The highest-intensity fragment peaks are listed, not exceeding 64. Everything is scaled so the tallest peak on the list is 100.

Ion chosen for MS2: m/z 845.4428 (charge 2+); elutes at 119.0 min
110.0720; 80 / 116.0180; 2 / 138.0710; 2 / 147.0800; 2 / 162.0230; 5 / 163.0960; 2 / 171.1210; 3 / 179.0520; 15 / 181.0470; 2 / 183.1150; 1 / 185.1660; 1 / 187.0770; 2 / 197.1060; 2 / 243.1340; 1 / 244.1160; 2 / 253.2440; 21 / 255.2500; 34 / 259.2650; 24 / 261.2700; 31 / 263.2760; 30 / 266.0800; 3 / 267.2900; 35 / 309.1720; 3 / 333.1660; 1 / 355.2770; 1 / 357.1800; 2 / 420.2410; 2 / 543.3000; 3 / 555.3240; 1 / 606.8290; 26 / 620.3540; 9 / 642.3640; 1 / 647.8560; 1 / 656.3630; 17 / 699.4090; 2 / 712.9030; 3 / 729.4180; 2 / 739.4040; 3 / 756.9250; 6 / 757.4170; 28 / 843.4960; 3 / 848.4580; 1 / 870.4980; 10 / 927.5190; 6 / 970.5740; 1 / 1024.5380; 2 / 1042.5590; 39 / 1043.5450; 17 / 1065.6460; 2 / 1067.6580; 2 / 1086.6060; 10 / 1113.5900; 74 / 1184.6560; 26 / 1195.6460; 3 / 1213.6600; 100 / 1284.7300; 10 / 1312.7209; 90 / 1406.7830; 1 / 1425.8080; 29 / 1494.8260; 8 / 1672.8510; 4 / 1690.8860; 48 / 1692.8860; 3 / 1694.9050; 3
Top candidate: (tmtpro)-DLSHIGDAVVISC(cam) 99%
Modified residues: a TMTpro tag on the N-terminus and carbamidomethylation on C13
Elemental formula: C66[13C]7H121N17[15N]2O24S
Monoisotopic mass: 1688.8728 Da
Mass error: -1.0 ppm
Explained intensity: 35%
Bond coverage: 11 of 12
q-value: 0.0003
Protein match: Proliferating cell nuclear antigen (PCNA, P57761)
Organism: Cricetulus griseus
Precursor neutral mass: 1688.871 Da
Specificity: one end was not made by the enzyme
Stretches of unproven order: L2-S3
Marked peaks: y1 = 179.0520, y2 = 266.0800, b1 = 420.2410, b3 = 620.3540, b4 = 757.4170, b5 = 870.4980, b6 = 927.5190, b7 = 1042.5590, b8 = 1113.5900, b9++ = 606.8290, b10++ = 656.3630, b11++ = 712.9030, b4-H2O = 739.4040, b7-H2O = 1024.5380, b11-H2O = 1406.7830, a4 = 729.4180, H immonium = 110.0720

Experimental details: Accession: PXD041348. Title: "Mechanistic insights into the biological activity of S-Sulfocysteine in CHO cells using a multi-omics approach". Sample species: Cricetulus griseus. The sample: run type: fraction series; strain: CHO-K1 GS; material: cells; extract: tryptic peptides, high pH reversed-phase fraction; fraction: fraction 2. Enzyme used for proteolysis: trypsin. Acquired on timsTOF Pro.